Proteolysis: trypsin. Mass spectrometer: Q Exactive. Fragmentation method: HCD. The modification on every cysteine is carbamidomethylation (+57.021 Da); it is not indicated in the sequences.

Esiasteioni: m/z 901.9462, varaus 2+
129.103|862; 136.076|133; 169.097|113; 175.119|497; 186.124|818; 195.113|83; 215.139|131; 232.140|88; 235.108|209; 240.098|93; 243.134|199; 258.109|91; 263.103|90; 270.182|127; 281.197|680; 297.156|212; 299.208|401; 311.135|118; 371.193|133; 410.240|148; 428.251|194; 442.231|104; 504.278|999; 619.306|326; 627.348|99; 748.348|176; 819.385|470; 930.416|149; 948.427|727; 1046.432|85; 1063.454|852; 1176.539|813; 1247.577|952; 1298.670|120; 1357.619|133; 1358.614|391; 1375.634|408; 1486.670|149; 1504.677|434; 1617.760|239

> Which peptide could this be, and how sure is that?
GKLEQALDEAEDSLER (99%)

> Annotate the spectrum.
175.119: y1
504.278: y4
619.306: y5
748.348: y6
819.385: y7
948.427: y8
1063.454: y9
1176.539: y10
1247.577: y11
1375.634: y12
1504.677: y13
1617.760: y14
186.124: b2
299.208: b3
428.251: b4
627.348: b6
930.416: y8-18
1046.432: y9-17
1357.619: y12-18
1358.614: y12-17
1486.670: y13-18
169.097: b2-17
281.197: b3-18
410.240: b4-18
215.139: int. LE-28
240.098: int. EQ-18
243.134: int. LE
258.109: int. EQ
371.193: int. LEQ
442.231: int. LEQA

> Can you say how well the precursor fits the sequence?
Calculation gives m/z 901.9420, hence an error of +4.7 ppm.

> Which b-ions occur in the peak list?
b2, b3, b4 and b6.

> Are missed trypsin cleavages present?
1, located after K2.

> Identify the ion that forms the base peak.
The ion y4 gives the peak at m/z 504.278; it corresponds to the last 4 residues (SLER), charge 1+.